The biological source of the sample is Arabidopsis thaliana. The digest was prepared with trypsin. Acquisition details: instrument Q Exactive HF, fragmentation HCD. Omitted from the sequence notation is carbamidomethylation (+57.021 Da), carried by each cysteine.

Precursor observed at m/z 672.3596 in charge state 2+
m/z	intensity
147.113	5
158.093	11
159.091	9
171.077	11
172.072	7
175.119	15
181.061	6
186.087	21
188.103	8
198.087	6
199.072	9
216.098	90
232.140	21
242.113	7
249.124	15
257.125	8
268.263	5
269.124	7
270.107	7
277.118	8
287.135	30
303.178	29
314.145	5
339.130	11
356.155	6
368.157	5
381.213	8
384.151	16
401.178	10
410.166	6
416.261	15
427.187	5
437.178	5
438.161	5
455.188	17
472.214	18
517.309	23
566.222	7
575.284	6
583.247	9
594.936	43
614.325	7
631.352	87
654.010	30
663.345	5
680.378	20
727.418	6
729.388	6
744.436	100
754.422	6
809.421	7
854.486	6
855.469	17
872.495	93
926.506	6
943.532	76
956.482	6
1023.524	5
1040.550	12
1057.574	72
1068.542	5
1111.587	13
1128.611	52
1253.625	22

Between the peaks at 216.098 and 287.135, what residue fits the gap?
They sit 71.037 apart, and that matches alanine (A) (residue mass 71.037).

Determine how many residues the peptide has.
13 residues in total.

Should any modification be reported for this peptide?
No.

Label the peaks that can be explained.
mz,ion
744.436,y7
872.495,y8
216.098,b2
631.352,y6
943.532,y9
1057.574,y10
1128.611,y11
287.135,b3
303.178,y3
517.309,y5
186.087,internal NA
232.140,y2
472.214,b5
455.188,b5-NH3
855.469,y8-NH3
384.151,b4-NH3
175.119,y1
416.261,y4
1111.587,y11-NH3
1040.550,y10-NH3
158.093,y1-NH3
401.178,b4
583.247,b6-NH3
199.072,b2-NH3
257.125,internal ANA
188.103,a2
270.107,b3-NH3
269.124,b3-H2O
614.325,y6-NH3
926.506,y9-NH3
198.087,b2-H2O
854.486,y8-H2O
663.345,p-H2O²⁺
1023.524,b10-H2O
314.145,internal NAQ

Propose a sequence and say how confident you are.
TNANAQINTLAGR
Reliability: confident, 99%

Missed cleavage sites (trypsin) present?
None.

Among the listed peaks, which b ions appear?
b2, b3, b4 and b5.